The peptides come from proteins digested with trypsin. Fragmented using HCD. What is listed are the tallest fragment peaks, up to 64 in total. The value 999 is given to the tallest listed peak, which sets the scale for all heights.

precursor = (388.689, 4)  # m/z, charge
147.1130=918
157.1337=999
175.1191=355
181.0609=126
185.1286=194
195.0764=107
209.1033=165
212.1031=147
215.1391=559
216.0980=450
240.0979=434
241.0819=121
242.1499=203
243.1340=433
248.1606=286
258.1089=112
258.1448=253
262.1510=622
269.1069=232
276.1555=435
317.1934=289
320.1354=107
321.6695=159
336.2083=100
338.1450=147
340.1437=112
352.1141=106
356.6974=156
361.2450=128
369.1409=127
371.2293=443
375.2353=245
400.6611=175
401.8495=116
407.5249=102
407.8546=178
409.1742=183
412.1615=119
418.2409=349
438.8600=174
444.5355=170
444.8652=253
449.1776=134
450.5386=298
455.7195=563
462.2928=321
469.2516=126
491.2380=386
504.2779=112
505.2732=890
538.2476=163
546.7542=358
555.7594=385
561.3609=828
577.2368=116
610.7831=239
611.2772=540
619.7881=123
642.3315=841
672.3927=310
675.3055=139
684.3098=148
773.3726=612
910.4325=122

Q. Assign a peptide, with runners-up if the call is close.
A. ALEQEAHMHSTAAR (99%)

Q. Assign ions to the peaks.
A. 157.1337 -> a2, 505.2732 -> y5, 642.3315 -> y6, 773.3726 -> y7, 455.7195 -> y8^2, 215.1391 -> LE-CO internal, 611.2772 -> y11-NH3^2, 240.0979 -> EQ-H2O internal, 243.1340 -> LE internal, 491.2380 -> y9^2, 555.7594 -> y10^2, 546.7542 -> y10-H2O^2, 175.1191 -> y1, 418.2409 -> y4, 317.1934 -> y3, 610.7831 -> y11-H2O^2, 269.1069 -> HM internal, 185.1286 -> b2, 209.1033 -> AH internal, 321.6695 -> y6^2, 684.3098 -> y12^2, 338.1450 -> EAH internal, 675.3055 -> y12-H2O^2, 619.7881 -> y11^2, 910.4325 -> y8, 340.1437 -> AHM internal, 258.1089 -> EQ internal, 320.1354 -> EAH-H2O internal

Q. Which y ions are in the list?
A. y1, y3, y4, y5, y6, y7, y8, y9, y10, y11 and y12.